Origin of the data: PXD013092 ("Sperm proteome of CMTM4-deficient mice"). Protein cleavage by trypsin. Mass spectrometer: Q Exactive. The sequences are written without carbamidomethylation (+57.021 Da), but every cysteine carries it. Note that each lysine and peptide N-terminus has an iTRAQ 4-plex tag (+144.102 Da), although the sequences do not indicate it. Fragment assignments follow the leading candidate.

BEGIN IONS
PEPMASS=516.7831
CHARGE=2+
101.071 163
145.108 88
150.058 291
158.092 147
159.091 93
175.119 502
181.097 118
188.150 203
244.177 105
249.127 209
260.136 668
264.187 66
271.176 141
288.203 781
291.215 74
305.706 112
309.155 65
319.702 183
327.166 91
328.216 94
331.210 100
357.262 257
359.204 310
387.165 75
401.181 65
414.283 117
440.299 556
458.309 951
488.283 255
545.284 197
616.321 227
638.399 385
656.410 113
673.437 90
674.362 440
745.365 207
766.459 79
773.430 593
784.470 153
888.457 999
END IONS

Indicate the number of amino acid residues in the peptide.
It has 7 residues.

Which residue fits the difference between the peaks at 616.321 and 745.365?
Peak-to-peak difference 129.044; matches glutamate (E), residue mass 129.043.

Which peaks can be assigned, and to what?
175.119 = y1 +R, 288.203 = y2 +L, 488.283 = y4 +AE, 674.362 = y5 +W, 773.430 = y6 +V, 260.136 = b1 +D, 359.204 = b2 +V, 545.284 = b3 +W, 616.321 = b4 +A, 745.365 = b5 +E, 158.092 = y1-NH3, 271.176 = y2-NH3, 331.210 = a2, 387.165 = int. WAE, 159.091 = immonium W, 145.108 = intact tag

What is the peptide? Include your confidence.
- DVWAELR (secure)

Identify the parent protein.
Carnitine O-palmitoyltransferase 2, mitochondrial (Cpt2, P52825), residues 297 to 303.